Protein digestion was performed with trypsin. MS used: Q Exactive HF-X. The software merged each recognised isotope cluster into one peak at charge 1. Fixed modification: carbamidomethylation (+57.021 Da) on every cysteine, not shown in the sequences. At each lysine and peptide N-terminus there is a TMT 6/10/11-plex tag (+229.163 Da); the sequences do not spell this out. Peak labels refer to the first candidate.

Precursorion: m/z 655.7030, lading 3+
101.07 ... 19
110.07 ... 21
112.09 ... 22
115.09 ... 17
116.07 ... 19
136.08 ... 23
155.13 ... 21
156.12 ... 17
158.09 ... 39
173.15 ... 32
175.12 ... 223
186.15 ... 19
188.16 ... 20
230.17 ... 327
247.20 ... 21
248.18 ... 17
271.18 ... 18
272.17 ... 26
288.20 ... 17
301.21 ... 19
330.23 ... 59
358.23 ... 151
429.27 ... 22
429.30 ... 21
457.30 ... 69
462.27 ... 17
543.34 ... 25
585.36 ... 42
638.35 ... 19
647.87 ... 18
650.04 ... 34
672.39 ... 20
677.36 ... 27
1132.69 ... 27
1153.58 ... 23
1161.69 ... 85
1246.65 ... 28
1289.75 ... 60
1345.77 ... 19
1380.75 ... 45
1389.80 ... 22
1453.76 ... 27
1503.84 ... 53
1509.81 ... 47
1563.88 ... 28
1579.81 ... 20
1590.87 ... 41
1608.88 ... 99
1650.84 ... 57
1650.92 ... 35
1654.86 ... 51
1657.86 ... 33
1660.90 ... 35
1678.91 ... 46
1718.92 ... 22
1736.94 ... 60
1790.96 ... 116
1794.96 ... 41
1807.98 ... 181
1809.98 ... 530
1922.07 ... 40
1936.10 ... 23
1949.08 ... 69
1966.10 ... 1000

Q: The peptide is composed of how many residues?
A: 13 amino acid residues.

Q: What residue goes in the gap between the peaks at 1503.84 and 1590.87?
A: The separation is 87.03, consistent with serine (S) at residue mass 87.03.

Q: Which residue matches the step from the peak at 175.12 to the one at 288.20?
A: The residue matching the gap of 113.08 is leucine or isoleucine (L/I), residue mass 113.08.

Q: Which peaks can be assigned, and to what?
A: y1 (175.12) | y2 (288.20) | y4 (462.27) | y6 (677.36) | y10 (1380.75) | b1 (358.23) | b2 (457.30) | b3 (585.36) | b4 (672.39) | b8 (1389.80) | b9 (1503.84) | b10 (1590.87) | y1-NH3 (158.09) | y2-NH3 (271.18) | a1 (330.23) | a2 (429.30) | precursor-NH3+++ (650.04) | Q immonium (101.07) | R-NH3 immonium (112.09) | whole tag (230.17)

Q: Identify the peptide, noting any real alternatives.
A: QVQSMKQTNSSLR
Confidence in the match: 99%

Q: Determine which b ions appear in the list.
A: b1, b2, b3, b4, b8, b9 and b10.

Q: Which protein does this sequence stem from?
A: REST corepressor 2 (RCOR2, Q8IZ40), residues 297 to 309.